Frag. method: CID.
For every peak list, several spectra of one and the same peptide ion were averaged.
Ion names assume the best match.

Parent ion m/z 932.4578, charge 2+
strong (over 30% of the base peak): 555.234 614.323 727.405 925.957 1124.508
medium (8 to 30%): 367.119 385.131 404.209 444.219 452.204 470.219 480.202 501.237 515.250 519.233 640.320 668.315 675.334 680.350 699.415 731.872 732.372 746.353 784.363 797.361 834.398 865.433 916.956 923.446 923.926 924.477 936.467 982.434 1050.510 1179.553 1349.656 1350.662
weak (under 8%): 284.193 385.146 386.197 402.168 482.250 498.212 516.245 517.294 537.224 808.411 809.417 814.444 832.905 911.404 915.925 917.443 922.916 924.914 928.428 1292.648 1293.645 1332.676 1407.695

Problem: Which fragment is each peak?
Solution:
IGL internal: 284.193
b(4)-NH3: 385.131
y(3)-H2O: 386.197
y(3): 404.209
b(5)-NH3: 498.212
y(4): 517.294
b(6)-NH3: 555.234
b(7)-NH3: 668.315
y(12)(2+): 675.334
y(5): 680.350
y(13)(2+): 731.872
y(13)(2+) isotope: 732.372
b(8)-NH3: 797.361
y(6): 808.411
y(15)(2+): 832.905
y(7): 865.433
b(9)-NH3: 911.404
prec-H2O(2+): 923.446
prec-NH3(2+): 923.926
b(9): 928.428
y(8): 936.467
b(10)-NH3: 982.434
y(9): 1050.510
y(10): 1179.553
y(11): 1292.648
y(11) isotope: 1293.645
y(12): 1349.656
y(12) isotope: 1350.662

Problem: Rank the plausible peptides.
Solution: {"QADSIGLENAGQYLQEK": "very strong, 99%"}

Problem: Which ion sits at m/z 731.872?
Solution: The ion observed at m/z 731.872 is y(13)(2+). It represents the last 13 residues (IGLENAGQYLQEK), charge 2+.

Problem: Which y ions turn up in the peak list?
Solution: y3, y4, y5, y6, y7, y8, y9, y10, y11, y12, y13 and y15.

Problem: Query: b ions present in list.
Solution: b9.